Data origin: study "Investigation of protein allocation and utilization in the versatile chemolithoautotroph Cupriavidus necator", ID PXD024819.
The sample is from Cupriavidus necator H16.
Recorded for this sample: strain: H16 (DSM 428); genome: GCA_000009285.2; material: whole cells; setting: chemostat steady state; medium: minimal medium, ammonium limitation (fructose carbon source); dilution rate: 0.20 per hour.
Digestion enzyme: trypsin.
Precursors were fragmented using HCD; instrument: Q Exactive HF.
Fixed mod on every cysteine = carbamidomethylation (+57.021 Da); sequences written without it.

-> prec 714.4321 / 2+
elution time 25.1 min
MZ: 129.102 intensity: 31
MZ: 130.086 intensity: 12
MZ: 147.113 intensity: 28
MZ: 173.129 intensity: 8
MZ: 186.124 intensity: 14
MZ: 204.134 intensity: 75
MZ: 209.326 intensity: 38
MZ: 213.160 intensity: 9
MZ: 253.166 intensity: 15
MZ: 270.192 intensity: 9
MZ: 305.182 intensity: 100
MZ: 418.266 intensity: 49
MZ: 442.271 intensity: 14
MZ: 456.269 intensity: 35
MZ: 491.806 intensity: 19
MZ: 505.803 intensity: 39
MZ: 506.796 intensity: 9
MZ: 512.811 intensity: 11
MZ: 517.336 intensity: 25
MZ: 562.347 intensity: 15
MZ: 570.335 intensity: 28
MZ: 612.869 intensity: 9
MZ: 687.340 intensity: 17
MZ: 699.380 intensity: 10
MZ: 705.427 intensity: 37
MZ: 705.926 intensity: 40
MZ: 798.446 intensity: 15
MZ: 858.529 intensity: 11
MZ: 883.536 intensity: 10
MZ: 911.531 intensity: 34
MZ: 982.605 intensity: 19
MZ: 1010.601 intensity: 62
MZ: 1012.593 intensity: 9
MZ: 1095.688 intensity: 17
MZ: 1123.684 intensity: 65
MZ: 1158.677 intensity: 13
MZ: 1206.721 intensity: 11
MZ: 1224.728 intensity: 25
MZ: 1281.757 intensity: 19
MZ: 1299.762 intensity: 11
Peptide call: IRKGDEVIVLTGK (very strong, 99%)
Mass error: -0.8 ppm | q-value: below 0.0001 | Order not fixed by the main ion series: I1-R2, K3-D5
Ions assigned:
| m/z | ion |
|---|---|
| 147.113 | y1 +K |
| 204.134 | y2 +G |
| 305.182 | y3 +T |
| 418.266 | y4 +L |
| 517.336 | y5 +V |
| 858.529 | y8 +EVI |
| 1158.677 | y11 +KGD |
| 270.192 | b2 +IR |
| 570.335 | b5 +KGD |
| 699.380 | b6 +E |
| 798.446 | b7 +V |
| 911.531 | b8 +I |
| 456.269 | b8^2+ |
| 1010.601 | b9 +V |
| 505.803 | b9^2+ |
| 1123.684 | b10 +L |
| 562.347 | b10^2+ |
| 1224.728 | b11 +T |
| 612.869 | b11^2+ |
| 1281.757 | b12 +G |
| 129.102 | y1-H2O |
| 130.086 | y1-NH3 |
| 186.124 | y2-H2O |
| 253.166 | b2-NH3 |
| 1206.721 | b11-H2O |
| 883.536 | a8 |
| 982.605 | a9 |
| 1095.688 | a10 |
| 705.427 | prec-H2O^2+ |
| 705.926 | prec-NH3^2+ |
| 213.160 | VI internal |